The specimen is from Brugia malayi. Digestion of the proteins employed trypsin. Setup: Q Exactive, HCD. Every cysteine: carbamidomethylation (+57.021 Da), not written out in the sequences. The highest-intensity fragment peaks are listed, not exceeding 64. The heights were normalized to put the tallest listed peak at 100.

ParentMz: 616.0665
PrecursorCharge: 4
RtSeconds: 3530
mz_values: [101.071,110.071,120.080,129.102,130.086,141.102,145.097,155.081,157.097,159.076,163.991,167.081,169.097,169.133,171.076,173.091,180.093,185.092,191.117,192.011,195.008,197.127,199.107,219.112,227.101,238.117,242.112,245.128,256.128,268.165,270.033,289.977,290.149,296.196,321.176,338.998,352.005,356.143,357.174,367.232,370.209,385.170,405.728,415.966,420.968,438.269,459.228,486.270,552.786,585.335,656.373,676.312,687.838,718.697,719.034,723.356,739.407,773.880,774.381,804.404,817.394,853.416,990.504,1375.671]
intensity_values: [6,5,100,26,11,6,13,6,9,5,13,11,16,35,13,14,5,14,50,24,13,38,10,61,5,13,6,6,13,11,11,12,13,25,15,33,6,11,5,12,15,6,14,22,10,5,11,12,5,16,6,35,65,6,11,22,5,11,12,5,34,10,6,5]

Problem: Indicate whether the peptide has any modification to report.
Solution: No, none to report.

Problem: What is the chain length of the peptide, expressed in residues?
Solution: Residue count: 25.

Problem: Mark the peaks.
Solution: y3+ +SSK = 321.176; y6+ +PEE = 676.312; y7+ +K = 804.404; y9+ +SV = 990.504; y13++ = 687.838; y14++ +A = 723.356; y15++ +T = 773.880; y16++ +S = 817.394; b2+ +FA = 219.112; b3+ +A = 290.149; b5+ +PV = 486.270; b6+ +V = 585.335; b7+ +A = 656.373; y1-H2O+ = 129.102; y1-NH3+ = 130.086; b8-H2O+ = 739.407; a2+ = 191.117; internal-AP-CO = 141.102; internal-AT-CO = 145.097; internal-AT-H2O = 155.081; internal-PS-CO = 157.097; internal-AS = 159.076; internal-PS-H2O = 167.081; internal-AP = 169.097; internal-PV-CO = 169.133; internal-AT = 173.091; internal-PS = 185.092; internal-PV = 197.127; internal-PE-CO = 199.107; internal-PE = 227.101; internal-APS-H2O = 238.117; internal-APS = 256.128; internal-APV = 268.165; internal-PVV = 296.196; internal-PEE = 356.143; internal-STAP = 357.174; internal-APVV = 367.232; internal-PSAE = 385.170; imm F = 120.080; y15++ isotope = 774.381

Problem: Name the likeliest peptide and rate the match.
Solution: FAAPVVATASTAPSAESVKPEESSK - high, 99%

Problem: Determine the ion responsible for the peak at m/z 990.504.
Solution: It is y9+ at m/z 990.504: the last 9 residues (SVKPEESSK), charge 1+.

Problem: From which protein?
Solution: 60S acidic ribosomal protein P0 (bma-rla-0, A0A0K0IYX6), residues 275 to 299; number of other genes with the same peptide: 1.

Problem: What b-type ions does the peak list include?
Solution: b2, b3, b5, b6 and b7.